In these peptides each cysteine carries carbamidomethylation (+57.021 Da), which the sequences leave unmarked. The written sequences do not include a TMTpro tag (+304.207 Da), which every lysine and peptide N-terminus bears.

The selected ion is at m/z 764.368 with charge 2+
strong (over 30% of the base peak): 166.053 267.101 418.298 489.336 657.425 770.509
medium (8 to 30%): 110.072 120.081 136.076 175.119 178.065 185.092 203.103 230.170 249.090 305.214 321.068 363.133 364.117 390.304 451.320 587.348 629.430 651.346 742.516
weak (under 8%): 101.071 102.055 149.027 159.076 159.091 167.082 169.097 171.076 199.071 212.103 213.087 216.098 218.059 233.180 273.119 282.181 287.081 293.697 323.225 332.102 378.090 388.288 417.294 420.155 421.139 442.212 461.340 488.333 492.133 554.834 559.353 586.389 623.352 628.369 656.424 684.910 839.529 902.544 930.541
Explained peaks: 102.055 (y1-CH4SO); 166.053 (y1); 169.097 (AP internal); 203.103 (y2-CH4SO); 216.098 (NT internal); 218.059 (CG internal); 249.090 (y2-H2O); 267.101 (y2); 273.119 (GNT internal); 282.181 (PAL internal); 305.214 (cleaved tag); 321.068 (CC internal); 332.102 (CGN internal); 363.133 (y3-H2O); 364.117 (y3-NH3); 378.090 (CCG internal); 390.304 (a1); 418.298 (b1); 420.155 (y4-H2O); 421.139 (y4-NH3); 442.212 (PALC internal); 461.340 (a2); 489.336 (b2); 492.133 (CCGN internal); 586.389 (b3); 629.430 (a4); 657.425 (b4); 742.516 (a5); 770.509 (b5); 902.544 (a6); 930.541 (b6)
Best candidate: LAPALCCGNTM(+15.99)
Confidence: 0.99
Elemental formula: C56[13C]7H107N15[15N]2O20S3
Monoisotopic mass: 1526.7216 Da
Bond coverage: 8 of 10
Source protein: Retinaldehyde dehydrogenase 3 (ALDH1A3, P47895)
Residues: 191-201
Species: Homo sapiens
Neutral mass: 1526.721 Da
Termini: one end was not made by the enzyme
Stretches of unproven order: C7-N9

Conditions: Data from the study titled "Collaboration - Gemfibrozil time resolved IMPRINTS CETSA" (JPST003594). The sample originates from Homo sapiens. Experimental condition: strain: PC3; fraction: 12. Enzyme: trypsin. Instrument and fragmentation method: Q Exactive, HCD.